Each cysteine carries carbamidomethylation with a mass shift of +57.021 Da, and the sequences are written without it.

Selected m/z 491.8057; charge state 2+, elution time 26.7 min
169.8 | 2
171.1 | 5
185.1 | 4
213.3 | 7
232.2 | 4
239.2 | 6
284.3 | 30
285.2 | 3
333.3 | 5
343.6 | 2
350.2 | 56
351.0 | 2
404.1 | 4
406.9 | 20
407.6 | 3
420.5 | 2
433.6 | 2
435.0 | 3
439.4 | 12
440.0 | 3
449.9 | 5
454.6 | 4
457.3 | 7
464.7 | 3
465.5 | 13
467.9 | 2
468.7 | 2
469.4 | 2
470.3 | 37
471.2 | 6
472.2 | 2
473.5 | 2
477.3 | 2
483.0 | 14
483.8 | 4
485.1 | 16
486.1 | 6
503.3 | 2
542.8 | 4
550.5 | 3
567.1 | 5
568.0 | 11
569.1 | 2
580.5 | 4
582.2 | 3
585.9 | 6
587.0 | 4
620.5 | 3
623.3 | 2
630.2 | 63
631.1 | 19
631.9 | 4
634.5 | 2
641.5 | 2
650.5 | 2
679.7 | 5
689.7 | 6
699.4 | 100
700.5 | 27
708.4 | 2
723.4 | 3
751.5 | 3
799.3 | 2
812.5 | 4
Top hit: GIIPVVATGR - confident, 99%
Mods: none
Theoretical neutral mass: 981.5971 Da
Mass error: -0.3 ppm
Explained intensity: 47%
Backbone bonds with an ion: 6 of 9
Precursor neutral mass: 981.597 Da
Identified fragments:
* 171.1 = b2
* 232.2 = y2
* 284.3 = b3
* 333.3 = y3
* 350.2 = y7++
* 404.1 = y4
* 406.9 = y8++
* 483.0 = precursor-H2O++
* 503.3 = y5
* 650.5 = b7
* 699.4 = y7
* 700.5 = y7 isotope
* 751.5 = b8
* 812.5 = y8

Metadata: Species sampled: Eubacterium limosum. Sample conditions: strain: ATCC 8486; material: cells; medium: defined medium with 50 mM proline betaine; treatment: growth substrate proline betaine. The protease here was trypsin. Mass spectrometer: Orbitrap Fusion. MS2 resolution: low (0.5 m/z tolerance).